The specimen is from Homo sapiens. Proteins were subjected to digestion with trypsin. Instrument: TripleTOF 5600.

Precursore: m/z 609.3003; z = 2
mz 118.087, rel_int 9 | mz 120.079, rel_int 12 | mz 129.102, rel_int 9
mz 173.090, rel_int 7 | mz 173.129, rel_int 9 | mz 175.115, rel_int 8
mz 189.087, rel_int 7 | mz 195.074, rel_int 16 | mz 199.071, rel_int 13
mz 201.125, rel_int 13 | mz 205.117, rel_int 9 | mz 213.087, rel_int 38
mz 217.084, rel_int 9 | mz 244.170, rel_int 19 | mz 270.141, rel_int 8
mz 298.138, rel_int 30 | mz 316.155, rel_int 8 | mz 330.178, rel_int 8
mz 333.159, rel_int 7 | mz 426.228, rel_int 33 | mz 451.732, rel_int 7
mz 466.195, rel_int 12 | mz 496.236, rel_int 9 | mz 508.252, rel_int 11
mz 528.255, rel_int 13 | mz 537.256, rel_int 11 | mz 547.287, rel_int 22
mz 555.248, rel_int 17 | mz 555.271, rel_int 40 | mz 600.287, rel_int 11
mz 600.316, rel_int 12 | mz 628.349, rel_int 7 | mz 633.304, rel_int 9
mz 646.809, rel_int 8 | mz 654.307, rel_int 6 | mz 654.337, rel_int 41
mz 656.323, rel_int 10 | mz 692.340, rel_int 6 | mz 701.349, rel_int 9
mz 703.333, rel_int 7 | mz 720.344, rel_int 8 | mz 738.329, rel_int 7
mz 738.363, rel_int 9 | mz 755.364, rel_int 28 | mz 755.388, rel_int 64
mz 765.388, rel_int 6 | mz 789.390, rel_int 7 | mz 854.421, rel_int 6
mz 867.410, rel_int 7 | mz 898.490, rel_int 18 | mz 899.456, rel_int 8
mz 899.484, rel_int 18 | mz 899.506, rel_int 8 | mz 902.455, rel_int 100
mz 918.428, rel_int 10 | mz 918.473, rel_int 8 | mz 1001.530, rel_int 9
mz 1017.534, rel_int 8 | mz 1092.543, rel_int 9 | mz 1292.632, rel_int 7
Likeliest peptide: ESVFTVEGGHR (0.99)
Chemical formula: C52H80N16O18 | Precursor error: +2.0 ppm | Bond coverage: 6 of 10 | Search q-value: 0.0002
Explained peaks:
- 120.079: F immonium
- 173.129: int. TV-CO
- 189.087: a2
- 199.071: b2-H2O
- 201.125: int. TV
- 217.084: b2
- 298.138: b3-H2O
- 316.155: b3
- 426.228: y4
- 451.732: y8^2
- 537.256: y5-H2O
- 555.271: y5
- 654.337: y6
- 738.363: y7-NH3
- 755.388: y7
- 902.455: y8
- 1001.530: y9